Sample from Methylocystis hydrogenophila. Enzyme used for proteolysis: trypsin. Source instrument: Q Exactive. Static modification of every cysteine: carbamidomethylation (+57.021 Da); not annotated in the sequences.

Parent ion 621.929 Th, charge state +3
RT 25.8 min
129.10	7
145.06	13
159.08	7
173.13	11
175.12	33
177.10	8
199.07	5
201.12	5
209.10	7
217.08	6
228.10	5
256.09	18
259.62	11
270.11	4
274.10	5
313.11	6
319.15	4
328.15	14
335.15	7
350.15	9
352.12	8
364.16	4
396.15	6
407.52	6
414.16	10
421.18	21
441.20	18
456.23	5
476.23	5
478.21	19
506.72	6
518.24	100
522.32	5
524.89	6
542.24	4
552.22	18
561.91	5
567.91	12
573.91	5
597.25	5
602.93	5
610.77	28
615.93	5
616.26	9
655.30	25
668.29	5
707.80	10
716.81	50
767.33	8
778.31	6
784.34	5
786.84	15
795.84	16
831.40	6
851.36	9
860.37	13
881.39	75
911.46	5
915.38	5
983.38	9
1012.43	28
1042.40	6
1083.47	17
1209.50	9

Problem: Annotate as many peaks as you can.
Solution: b(2) = 145.06, int(GT) = 159.08, y(1) = 175.12, int(SE-H2O) = 199.07, int(HA) = 209.10, int(SE) = 217.08, b(3)-H2O = 256.09, y(4)++ = 259.62, b(3) = 274.10, b(4)-H2O = 313.11, y(5)-H2O++ = 319.15, y(5)++ = 328.15, int(PDH) = 350.15, int(PEH) = 364.16, b(5)-H2O = 414.16, y(3) = 421.18, y(7)++ = 441.20, y(8)++ = 506.72, y(4) = 518.24, y(9)++ = 542.24, int(PDHAM) = 552.22, y(15)+++ = 573.91, y(16)+++ = 602.93, y(10)++ = 610.77, p-H2O+++ = 615.93, p-H2O+++ M+1 = 616.26, y(5) = 655.30, y(11)++ = 668.29, y(12)-H2O++ = 707.80, y(12)++ = 716.81, y(13)++ = 767.33, y(6) = 784.34, y(14)-H2O++ = 786.84, y(14)++ = 795.84, y(15)-H2O++ = 851.36, y(15)++ = 860.37, y(7) = 881.39, b(10) = 983.38, y(8) = 1012.43, y(9) = 1083.47, b(12) = 1209.50

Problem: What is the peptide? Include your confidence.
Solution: GSEGTPDHAMPEHPMDR (0.99)